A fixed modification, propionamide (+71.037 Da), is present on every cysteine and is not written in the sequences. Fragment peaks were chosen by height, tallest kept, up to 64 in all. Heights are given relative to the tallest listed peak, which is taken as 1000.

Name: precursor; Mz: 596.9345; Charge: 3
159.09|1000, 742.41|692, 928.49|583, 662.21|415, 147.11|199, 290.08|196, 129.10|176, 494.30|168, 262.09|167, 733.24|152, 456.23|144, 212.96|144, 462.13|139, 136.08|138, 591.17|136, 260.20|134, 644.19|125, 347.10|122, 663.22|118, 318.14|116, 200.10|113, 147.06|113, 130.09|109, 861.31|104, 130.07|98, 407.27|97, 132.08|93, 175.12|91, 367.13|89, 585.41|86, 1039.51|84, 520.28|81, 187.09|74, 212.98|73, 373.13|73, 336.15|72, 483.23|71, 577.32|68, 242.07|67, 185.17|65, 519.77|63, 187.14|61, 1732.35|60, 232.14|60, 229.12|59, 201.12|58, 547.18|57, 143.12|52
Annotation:
  129.10 y1-18
  130.09 y1-17
  147.11 y1
  159.09 W immonium
  200.10 internal AQ
  260.20 y2
  262.09 a2
  290.08 b2
  347.10 b3
  373.13 internal GDEA
  407.27 y3
  456.23 y7-17^2+
  462.13 b4
  483.23 internal FTSF
  494.30 y4
  519.77 y8-18^2+
  520.28 y8-18^2+ 13C
  591.17 b5
  644.19 b6-18
  662.21 b6
  733.24 b7
  742.41 y6
  861.31 b8
  928.49 y7
Shortlist: {"DCGDEAAQWFTSFLK": 0.99}
PTMs: only the fixed ones; Chemical formula: C80H113N19O26S; Backbone bonds with an ion: 12 of 14; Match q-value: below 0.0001; Precursor neutral mass: 1787.782 Da; Stretches of unproven order: D1-C2, F10-T11

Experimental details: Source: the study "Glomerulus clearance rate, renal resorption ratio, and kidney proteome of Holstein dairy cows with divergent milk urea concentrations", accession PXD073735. The analysed material came from Bos taurus. Protein cleavage by trypsin. The instrument was Q Exactive HF.